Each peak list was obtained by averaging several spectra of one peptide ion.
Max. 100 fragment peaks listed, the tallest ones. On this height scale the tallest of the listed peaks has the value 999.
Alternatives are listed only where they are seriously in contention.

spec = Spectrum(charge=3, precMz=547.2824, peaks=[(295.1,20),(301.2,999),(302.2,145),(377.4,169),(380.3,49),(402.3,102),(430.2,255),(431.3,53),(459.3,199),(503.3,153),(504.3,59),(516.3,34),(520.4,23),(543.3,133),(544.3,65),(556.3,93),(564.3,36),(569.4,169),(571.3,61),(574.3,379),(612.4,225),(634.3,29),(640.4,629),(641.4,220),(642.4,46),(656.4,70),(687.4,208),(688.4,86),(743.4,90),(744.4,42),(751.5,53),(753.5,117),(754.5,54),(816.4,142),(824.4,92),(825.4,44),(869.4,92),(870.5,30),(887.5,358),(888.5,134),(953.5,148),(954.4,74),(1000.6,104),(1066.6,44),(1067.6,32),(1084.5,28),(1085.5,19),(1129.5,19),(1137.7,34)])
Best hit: PLYEHIAELN(deam)GTPGK
Estimated confidence: firm
Modified residues: deamidation on N10 | Chemical formula: C74H114N18O24 | Theoretical neutral mass: 1638.8253 Da | Organism: Escherichia coli
Annotated peaks: 301.2 y3; 377.4 b6++; 402.3 y4; 459.3 y5; 503.3 b4; 504.3 b4 13C; 556.3 y6-H2O; 569.4 y11++; 574.3 y6; 612.4 a5; 640.4 b5; 641.4 b5 13C; 687.4 y7; 688.4 y7 13C; 753.5 b6; 754.5 b6 13C; 816.4 y8; 824.4 b7; 825.4 b7 13C; 869.4 y9-H2O; 887.5 y9; 888.5 y9 13C; 953.5 b8; 954.4 b8 13C; 1000.6 y10; 1066.6 b9; 1067.6 b9 13C; 1137.7 y11

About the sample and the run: The sample material stems from Escherichia coli. Fragmentation used: HCD. Fragment tolerance: 0.5 m/z.